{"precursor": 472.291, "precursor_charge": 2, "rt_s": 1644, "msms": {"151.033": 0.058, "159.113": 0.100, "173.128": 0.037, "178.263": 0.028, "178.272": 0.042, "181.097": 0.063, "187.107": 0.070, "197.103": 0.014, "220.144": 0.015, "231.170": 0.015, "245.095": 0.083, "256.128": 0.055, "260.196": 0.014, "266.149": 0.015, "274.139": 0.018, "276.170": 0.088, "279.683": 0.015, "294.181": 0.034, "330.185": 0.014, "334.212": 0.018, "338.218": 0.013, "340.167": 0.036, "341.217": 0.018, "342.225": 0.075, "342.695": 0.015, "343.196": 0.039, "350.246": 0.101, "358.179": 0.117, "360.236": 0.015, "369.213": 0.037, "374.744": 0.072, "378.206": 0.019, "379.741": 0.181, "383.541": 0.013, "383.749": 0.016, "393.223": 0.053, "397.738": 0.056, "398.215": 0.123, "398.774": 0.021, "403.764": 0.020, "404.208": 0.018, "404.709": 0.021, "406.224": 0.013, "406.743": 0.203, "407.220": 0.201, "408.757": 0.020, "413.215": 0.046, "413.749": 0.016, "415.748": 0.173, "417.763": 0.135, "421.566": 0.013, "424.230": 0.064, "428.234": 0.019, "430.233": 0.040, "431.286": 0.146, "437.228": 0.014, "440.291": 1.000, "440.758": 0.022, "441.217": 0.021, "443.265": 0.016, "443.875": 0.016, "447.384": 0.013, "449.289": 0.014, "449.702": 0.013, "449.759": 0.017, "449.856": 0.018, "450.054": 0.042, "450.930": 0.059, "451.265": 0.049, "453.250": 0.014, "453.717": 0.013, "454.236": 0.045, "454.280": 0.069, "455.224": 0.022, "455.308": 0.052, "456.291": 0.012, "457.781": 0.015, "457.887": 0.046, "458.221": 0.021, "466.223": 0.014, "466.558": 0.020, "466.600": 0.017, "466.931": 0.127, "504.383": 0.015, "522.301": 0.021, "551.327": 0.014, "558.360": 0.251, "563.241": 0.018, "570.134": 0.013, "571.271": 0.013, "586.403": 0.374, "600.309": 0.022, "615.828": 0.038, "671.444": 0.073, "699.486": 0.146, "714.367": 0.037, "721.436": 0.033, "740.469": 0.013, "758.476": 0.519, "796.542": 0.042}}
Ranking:
1) M(ox)PIIGRKI	0.99
PTMs: oxidation on M1 | Chemical formula: C42H78N12O10S | Calculated mass: 942.5685 Da | Explained intensity: 37% | Bonds covered: 5 of 7 | Protein match: Sphingosine-1-phosphate lyase 1 (SGPL1, O95470) | Position in protein: 81-88 | Organism: Homo sapiens | Neutral mass: 942.567 Da | Order not shown by the fragments: I4-R6
Ions assigned: 181.097 = b2-CH4SO, 245.095 = b2, 260.196 = y2, 294.181 = b3-CH4SO, 330.185 = a3, 340.167 = b3-H2O, 342.695 = b6++, 350.246 = y6++, 358.179 = b3, 397.738 = b7-H2O++, 398.774 = y7++, 406.743 = b7++, 440.291 = p-CH4SO++, 453.250 = b4-H2O, 455.308 = y4-H2O, 456.291 = y4-NH3, 586.403 = y5, 699.486 = y6, 796.542 = y7
Likely interfering peptide: SVSLPSVKK (2+), giving 187.107 = b2, 274.139 = b3, 558.360 = y5, 671.444 = y6, 758.476 = y7

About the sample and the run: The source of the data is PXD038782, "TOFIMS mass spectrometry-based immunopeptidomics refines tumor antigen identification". Biological source: Homo sapiens. Digestion: none; peptides measured without protease treatment. These are CID spectra.